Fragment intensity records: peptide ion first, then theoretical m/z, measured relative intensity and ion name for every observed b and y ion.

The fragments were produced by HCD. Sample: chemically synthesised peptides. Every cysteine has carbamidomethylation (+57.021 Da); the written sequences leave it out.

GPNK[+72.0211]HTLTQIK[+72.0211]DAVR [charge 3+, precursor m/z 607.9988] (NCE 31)
1. 155.081, 12 <b2>
2. 175.119, 36 <y1>
3. 269.124, 2 <b3>
4. 274.187, 7 <y2>
5. 303.653, 3 <b5++>
6. 330.687, 19 <y5++>
7. 345.224, 28 <y3>
8. 354.177, 7 <b6++>
9. 387.229, 13 <y6++>
10. 410.719, 9 <b7++>
11. 460.251, 50 <y4>
12. 461.243, 18 <b8++>
13. 469.241, 6 <b4>
14. 501.783, 5 <y8++>
15. 525.272, 15 <b9++>
16. 581.814, 4 <b10++>
17. 606.299, 12 <b5>
18. 660.367, 100 <y5>
19. 677.378, 4 <y11++>
20. 681.872, 1 <b11++>
21. 707.347, 5 <b6>
22. 773.452, 55 <y6>
23. 774.904, 2 <b13++>
24. 777.436, 2 <y12++>
25. 820.431, 21 <b7>
26. 834.457, 26 <y13++>
27. 901.510, 19 <y7>
28. 921.479, 11 <b8>
29. 1002.558, 15 <y8>
30. 1049.537, 11 <b9>
31. 1115.642, 2 <y9>
32. 1162.621, 4 <b10>
33. 1216.690, 1 <y10>

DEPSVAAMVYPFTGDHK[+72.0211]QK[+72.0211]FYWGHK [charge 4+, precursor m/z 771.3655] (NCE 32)
1. 147.113, 24 <y1>
2. 245.077, 46 <b2>
3. 341.193, 18 <y3>
4. 342.130, 8 <b3>
5. 345.672, 9 <y5++>
6. 419.206, 15 <y6++>
7. 429.162, 9 <b4>
8. 527.273, 22 <y4>
9. 599.267, 11 <b6>
10. 670.304, 8 <b7>
11. 673.995, 57 <y15+++>
12. 683.351, 11 <y9++>
13. 690.336, 9 <y5>
14. 749.353, 2 <b19+++>
15. 801.345, 20 <b8>
16. 837.404, 17 <y6>
17. 885.434, 6 <y21+++>
18. 888.429, 77 <y13++>
19. 961.963, 28 <y14++>
20. 1010.489, 100 <y15++>
21. 1037.520, 1 <y7>
22. 1092.021, 73 <y16++>
23. 1141.555, 10 <y17++>
24. 1165.579, 4 <y8>
25. 1278.112, 2 <y20++>
26. 1371.631, 9 <b22++>
27. 1502.754, 6 <y10>

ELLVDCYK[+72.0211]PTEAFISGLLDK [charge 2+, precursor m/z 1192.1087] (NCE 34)
1. 147.113, 8 <y1>
2. 243.134, 95 <b2>
3. 262.140, 20 <y2>
4. 356.218, 40 <b3>
5. 375.224, 20 <y3>
6. 488.308, 5 <y4>
7. 545.329, 26 <y5>
8. 632.361, 51 <y6>
9. 745.445, 22 <y7>
10. 892.514, 15 <y8>
11. 963.551, 14 <y9>
12. 1092.594, 7 <y10>
13. 1290.694, 100 <y12>
14. 1490.810, 19 <y13>

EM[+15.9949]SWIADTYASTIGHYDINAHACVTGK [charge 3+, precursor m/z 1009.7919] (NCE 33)
1. 147.113, 28 <y1>
2. 277.085, 100 <b2>
3. 305.182, 45 <y3>
4. 364.117, 49 <b3>
5. 404.250, 29 <y4>
6. 535.774, 12 <y10++>
7. 550.197, 23 <b4>
8. 564.281, 12 <y5>
9. 1485.657, 24 <b13>
10. 1542.712, 24 <y14>

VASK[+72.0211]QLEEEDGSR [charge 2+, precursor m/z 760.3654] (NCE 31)
1. 171.113, 51 <b2>
2. 175.119, 28 <y1>
3. 258.145, 10 <b3>
4. 262.151, 4 <y2>
5. 319.172, 53 <y3>
6. 434.199, 18 <y4>
7. 458.261, 15 <b4>
8. 531.739, 1 <y9++>
9. 563.242, 22 <y5>
10. 586.320, 10 <b5>
11. 631.797, 10 <y10++>
12. 675.313, 9 <y11++>
13. 692.285, 49 <y6>
14. 699.404, 8 <b6>
15. 710.831, 2 <y12++>
16. 821.327, 76 <y7>
17. 828.446, 3 <b7>
18. 934.411, 100 <y8>
19. 957.489, 1 <b8>
20. 1062.470, 87 <y9>
21. 1086.531, 1 <b9>
22. 1201.558, 1 <b10>
23. 1262.586, 12 <y10>
24. 1349.618, 26 <y11>
25. 1420.655, 4 <y12>

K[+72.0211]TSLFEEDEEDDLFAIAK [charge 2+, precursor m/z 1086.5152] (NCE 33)
1. 147.113, 29 <y1>
2. 218.150, 64 <y2>
3. 302.171, 100 <b2>
4. 331.234, 32 <y3>
5. 389.203, 92 <b3>
6. 402.271, 45 <y4>
7. 502.287, 22 <b4>
8. 549.340, 39 <y5>
9. 662.424, 30 <y6>
10. 777.451, 16 <y7>
11. 1021.520, 16 <y9>
12. 1022.468, 18 <b8>
13. 1150.563, 19 <y10>
14. 1265.590, 18 <y11>
15. 1394.632, 30 <y12>
16. 1523.675, 36 <y13>
17. 1670.743, 28 <y14>

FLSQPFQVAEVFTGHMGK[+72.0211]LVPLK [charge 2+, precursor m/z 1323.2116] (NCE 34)
1. 147.113, 19 <y1>
2. 260.197, 14 <y2>
3. 261.160, 51 <b2>
4. 348.192, 10 <b3>
5. 357.250, 100 <y3>
6. 456.318, 15 <y4>
7. 476.250, 11 <b4>
8. 569.402, 4 <y5>
9. 573.303, 2 <b5>
10. 720.372, 5 <b6>
11. 769.518, 4 <y6>
12. 814.447, 1 <y14++>
13. 826.540, 14 <y7>
14. 848.430, 5 <b7>
15. 899.500, 1 <y16++>
16. 947.499, 2 <b8>
17. 957.580, 11 <y8>
18. 1018.536, 2 <b9>
19. 1085.590, 2 <y19++>
20. 1094.639, 8 <y9>
21. 1151.661, 12 <y10>
22. 1252.708, 12 <y11>
23. 1399.777, 23 <y12>
24. 1498.845, 13 <y13>
25. 1627.888, 12 <y14>
26. 1688.843, 1 <b15>
27. 1698.925, 26 <y15>
28. 1797.993, 9 <y16>
29. 1819.884, 2 <b16>
30. 1926.052, 3 <y17>

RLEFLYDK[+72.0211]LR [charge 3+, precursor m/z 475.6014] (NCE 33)
1. 175.119, 26 <y1>
2. 244.663, 2 <y3++>
3. 270.192, 4 <b2>
4. 288.203, 17 <y2>
5. 302.177, 4 <y4++>
6. 330.197, 1 <b5++>
7. 383.708, 5 <y5++>
8. 399.235, 60 <b3>
9. 488.319, 49 <y3>
10. 546.303, 100 <b4>
11. 603.346, 89 <y4>
12. 659.388, 58 <b5>
13. 766.409, 83 <y5>
14. 822.451, 3 <b6>
15. 879.493, 4 <y6>
16. 937.478, 5 <b7>

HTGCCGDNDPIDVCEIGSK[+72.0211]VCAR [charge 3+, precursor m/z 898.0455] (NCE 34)
1. 175.119, 68 <y1>
2. 203.597, 3 <y3++>
3. 239.114, 20 <b2>
4. 246.156, 25 <y2>
5. 296.135, 3 <b3>
6. 425.216, 5 <y7++>
7. 456.166, 6 <b4>
8. 673.218, 5 <b6>
9. 849.425, 100 <y7>
10. 902.288, 28 <b8>
11. 1017.315, 9 <b9>
12. 1342.479, 33 <b12>
13. 1465.677, 18 <y12>